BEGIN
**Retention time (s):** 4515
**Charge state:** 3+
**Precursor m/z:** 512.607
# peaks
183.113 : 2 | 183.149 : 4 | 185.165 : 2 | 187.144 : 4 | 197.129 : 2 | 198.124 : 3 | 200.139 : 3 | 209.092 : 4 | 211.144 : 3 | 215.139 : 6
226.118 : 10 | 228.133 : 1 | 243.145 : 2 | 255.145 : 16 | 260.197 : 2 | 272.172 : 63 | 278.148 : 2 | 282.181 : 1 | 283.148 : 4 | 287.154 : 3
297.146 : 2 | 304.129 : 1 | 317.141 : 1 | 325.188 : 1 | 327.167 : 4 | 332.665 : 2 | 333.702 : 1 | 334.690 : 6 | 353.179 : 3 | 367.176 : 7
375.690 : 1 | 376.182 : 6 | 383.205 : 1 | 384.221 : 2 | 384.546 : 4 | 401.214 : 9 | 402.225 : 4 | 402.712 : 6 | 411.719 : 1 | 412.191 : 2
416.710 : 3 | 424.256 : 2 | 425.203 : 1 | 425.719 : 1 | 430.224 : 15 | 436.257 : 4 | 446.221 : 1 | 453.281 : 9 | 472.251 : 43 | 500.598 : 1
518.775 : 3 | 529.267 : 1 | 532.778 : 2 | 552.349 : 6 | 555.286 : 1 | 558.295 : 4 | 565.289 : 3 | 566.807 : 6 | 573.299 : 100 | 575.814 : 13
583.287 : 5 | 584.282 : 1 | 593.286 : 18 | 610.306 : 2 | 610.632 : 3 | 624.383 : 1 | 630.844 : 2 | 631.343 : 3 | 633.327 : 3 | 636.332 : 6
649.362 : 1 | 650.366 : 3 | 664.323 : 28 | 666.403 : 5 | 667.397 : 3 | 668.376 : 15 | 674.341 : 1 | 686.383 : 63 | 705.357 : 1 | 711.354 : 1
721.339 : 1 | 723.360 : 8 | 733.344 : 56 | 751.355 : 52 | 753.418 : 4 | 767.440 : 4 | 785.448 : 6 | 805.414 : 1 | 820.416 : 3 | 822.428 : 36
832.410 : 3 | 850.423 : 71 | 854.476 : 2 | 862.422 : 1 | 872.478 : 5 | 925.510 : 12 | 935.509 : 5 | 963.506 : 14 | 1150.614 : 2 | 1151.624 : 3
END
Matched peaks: [(573.299, "y5"), (850.423, "b7"), (272.172, "y2"), (686.383, "y6"), (733.344, "b6-H2O"), (751.355, "b6"), (472.251, "y4"), (822.428, "a7"), (664.323, "b5"), (593.286, "b4"), (255.145, "y2-NH3"), (430.224, "b3"), (668.376, "y6-H2O"), (963.506, "b8"), (925.510, "y9-H2O"), (401.214, "y3"), (723.360, "a6"), (367.176, "b6-H2O++"), (785.448, "y7"), (215.139, "LT internal"), (636.332, "a5"), (334.690, "y6-H2O++"), (376.182, "b6++"), (872.478, "y8"), (935.509, "a8"), (187.144, "LT-CO internal"), (402.225, "a3"), (767.440, "y7-H2O"), (565.289, "a4"), (287.154, "y5++"), (832.410, "b7-H2O"), (416.710, "b7-H2O++"), (297.146, "b4++"), (854.476, "y8-H2O"), (532.778, "b9++"), (197.129, "LT-H2O internal"), (278.148, "y5-H2O++"), (384.221, "y7-H2O++"), (332.665, "b5++"), (555.286, "y5-H2O"), (383.205, "y3-H2O"), (317.141, "b2"), (425.719, "b7++")]
Proposed peptides:
#1 RC[+57.0215]LYASVLTAQ[+0.9840]PR - firm
Monoisotopic mass: 1534.7926 Da | Explained intensity: 81% | Cleavages seen: 10 of 12 | Species: Homo sapiens | Order not shown by the fragments: R1-C2, P12-R13

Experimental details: Organism: Homo sapiens. Recorded for this sample: run type: fraction series; material: cell lysate tryptic digest; method: 2D SCX-RP UHPLC-MS/MS, long gradients; fraction: SCX 100 mM salt step. Digestion of the proteins employed trypsin. Tandem mass spectra were obtained by HCD.